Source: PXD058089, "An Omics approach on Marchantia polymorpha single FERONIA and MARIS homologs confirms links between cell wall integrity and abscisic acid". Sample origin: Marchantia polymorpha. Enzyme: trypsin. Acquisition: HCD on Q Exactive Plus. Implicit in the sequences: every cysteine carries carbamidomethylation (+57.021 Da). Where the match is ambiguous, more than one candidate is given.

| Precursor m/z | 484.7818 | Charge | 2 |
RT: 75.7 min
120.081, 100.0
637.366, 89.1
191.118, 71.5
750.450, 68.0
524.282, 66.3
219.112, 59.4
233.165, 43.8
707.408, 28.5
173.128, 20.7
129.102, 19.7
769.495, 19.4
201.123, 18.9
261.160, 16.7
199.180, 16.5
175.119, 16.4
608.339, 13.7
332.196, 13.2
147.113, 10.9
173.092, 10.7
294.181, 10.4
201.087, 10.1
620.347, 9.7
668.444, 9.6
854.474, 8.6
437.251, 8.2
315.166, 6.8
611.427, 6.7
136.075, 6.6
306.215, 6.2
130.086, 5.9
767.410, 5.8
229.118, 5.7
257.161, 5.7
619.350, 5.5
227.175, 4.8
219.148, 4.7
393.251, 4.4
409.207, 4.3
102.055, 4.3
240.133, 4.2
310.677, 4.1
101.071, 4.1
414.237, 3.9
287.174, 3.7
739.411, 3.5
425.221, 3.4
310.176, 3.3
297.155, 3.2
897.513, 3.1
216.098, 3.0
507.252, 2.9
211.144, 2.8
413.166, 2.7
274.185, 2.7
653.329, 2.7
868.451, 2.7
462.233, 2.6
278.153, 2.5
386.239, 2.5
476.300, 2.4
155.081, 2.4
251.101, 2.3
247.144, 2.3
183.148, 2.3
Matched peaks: 175.119: y1 | 274.185: y2 | 437.251: y3 | 524.282: y4 | 637.366: y5 | 750.450: y6 | 897.513: y7 | 219.112: b2 | 332.196: b3 | 257.161: y2-NH3 | 507.252: y4-NH3 | 619.350: y5-H2O | 310.677: y5-NH3²⁺ | 191.118: a2 | 173.128: int(IS-CO) | 199.180: int(II-CO) | 201.123: int(IS) | 227.175: int(II) | 233.165: int(FI-CO) | 251.101: int(SY) | 261.160: int(FI) | 120.081: imm F | 136.075: imm Y
Candidate sequences:
* AFIISYVR, firm, 99%
PTMs: none; Monoisotopic mass: 967.5491 Da; Bond coverage: 7 of 7; Protein match: Lysine--tRNA ligase (AXG93_1862s1350, A0A176W7Y4); Location: 288-295; Measured neutral mass: 967.549 Da; Residues whose order the peaks leave open: none